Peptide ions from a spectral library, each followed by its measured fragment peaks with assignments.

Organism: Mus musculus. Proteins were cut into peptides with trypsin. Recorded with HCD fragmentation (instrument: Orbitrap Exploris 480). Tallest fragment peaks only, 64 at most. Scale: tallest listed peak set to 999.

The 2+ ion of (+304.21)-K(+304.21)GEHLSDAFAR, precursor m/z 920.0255
[
112.088   21 immonium R-NH3
158.093   30 y1-NH3
175.120   215 y1
219.114   24 int(AF)
229.130   50 y2-NH3
230.171   134
233.181   34
246.157   37 y2
305.215   41 cleaved tag
376.199   18 y3-NH3
388.289   20
393.226   35 y3
447.237   28 y4-NH3
464.263   999 y4
530.826   63
579.291   54 y5
587.368   28 b5²⁺
666.324   82 y6
688.398   159 b7²⁺
709.524   28 a1
723.917   95 b8²⁺
737.520   111 b1
767.923   24
779.408   78 y7
783.453   26
794.542   22 b2
797.452   49 b9²⁺
823.523   94
832.974   27 b10²⁺
890.011   37
895.590   30 a3
899.441   22 y8-NH3
911.021   92 p-H2O²⁺
916.468   265 y8
923.586   79 b3
1032.652   21 a4
1045.512   30 y9
1060.644   54 b4
1102.532   172 y10
1145.737   22 a5
1146.624   20
1173.725   24 b5
1214.654   21
1218.661   28
1219.667   42
1220.670   48
1375.789   168 b7
1509.813   24
1526.823   19
1534.838   51
1591.860   30
1593.893   25 b9
1606.872   35
1609.880   116
1623.894   24
1659.895   29
1660.888   78
1663.897   62
1664.901   114
1676.917   93
1677.911   301
1681.918   450
1683.926   629
1709.917   35
]
How sure: near certain

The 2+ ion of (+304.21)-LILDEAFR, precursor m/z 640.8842
[
101.072   87
102.056   139 immonium E
110.072   974
112.088   96 immonium R-NH3
115.087   82
116.071   66
120.082   477 immonium F
136.076   385
155.082   141
156.077   68
158.093   213 y1-NH3
159.092   74
175.120   874 y1
190.098   87
195.186   273
223.181   297
229.119   70
230.171   170
233.181   119
251.176   292
267.110   67
284.125   215
305.162   193 y2-NH3
305.215   404 cleaved tag
316.115   90 int(DEA)
322.188   85 y2
388.289   148
390.305   114 a1
393.226   392 y3
414.279   73
418.300   327 b1
420.242   111
442.275   162
451.321   766
504.259   101 y4-H2O
522.269   999 y4
522.360   340
531.385   232 b2
563.302   69
564.407   198
624.336   76
635.445   104
637.297   99 y5
644.470   114 b3
676.387   79
750.381   70 y6
759.498   289 b4
783.937   65
784.439   101
821.510   91
863.467   133 y7
888.539   155 b5
898.493   82
918.563   93
959.579   113 b6
1031.650   88
1102.597   121
1108.618   77
1118.625   138
1119.623   404
1120.623   556
1123.634   276
1124.638   381
1125.642   490
]
How sure: near certain